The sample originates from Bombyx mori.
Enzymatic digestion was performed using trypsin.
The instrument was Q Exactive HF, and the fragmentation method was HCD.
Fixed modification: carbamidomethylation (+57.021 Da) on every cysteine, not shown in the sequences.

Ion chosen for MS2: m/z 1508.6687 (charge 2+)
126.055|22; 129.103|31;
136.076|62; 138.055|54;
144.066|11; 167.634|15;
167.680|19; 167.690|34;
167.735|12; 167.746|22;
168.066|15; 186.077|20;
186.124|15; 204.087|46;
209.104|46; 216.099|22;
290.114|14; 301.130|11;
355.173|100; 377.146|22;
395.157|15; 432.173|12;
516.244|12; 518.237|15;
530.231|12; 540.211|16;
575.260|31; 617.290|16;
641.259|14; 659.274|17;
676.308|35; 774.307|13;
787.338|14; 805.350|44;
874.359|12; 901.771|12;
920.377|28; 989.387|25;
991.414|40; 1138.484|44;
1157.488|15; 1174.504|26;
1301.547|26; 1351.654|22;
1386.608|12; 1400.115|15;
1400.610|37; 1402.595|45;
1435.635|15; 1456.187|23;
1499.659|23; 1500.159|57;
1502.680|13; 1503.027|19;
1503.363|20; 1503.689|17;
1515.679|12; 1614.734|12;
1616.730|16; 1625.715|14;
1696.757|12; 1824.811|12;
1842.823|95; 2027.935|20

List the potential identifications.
{"GSYSYTNTDGKPETITYFADETGYHAQ": 0.99}

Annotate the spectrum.
immonium Y	136.076
GK internal	186.124
HA internal	209.104
TN internal	216.099
b3-H2O	290.114
YH internal	301.130
y3	355.173
b4-H2O	377.146
b4	395.157
TNTD internal	432.173
y4	518.237
b5-H2O	540.211
y5	575.260
b6-H2O	641.259
b6	659.274
y6	676.308
y7-H2O	787.338
y7	805.350
b8	874.359
y8	920.377
b9	989.387
y9	991.414
y10	1138.484
b11-NH3	1157.488
b11	1174.504
y11	1301.547
b25(2+)	1400.115
b13	1400.610
y12	1402.595
b26(2+)	1435.635
precursor-H2O(2+)	1499.659
precursor-NH3(2+)	1500.159
y13	1515.679
b15	1614.734
y14	1616.730
y16-H2O	1824.811
y16	1842.823
y18	2027.935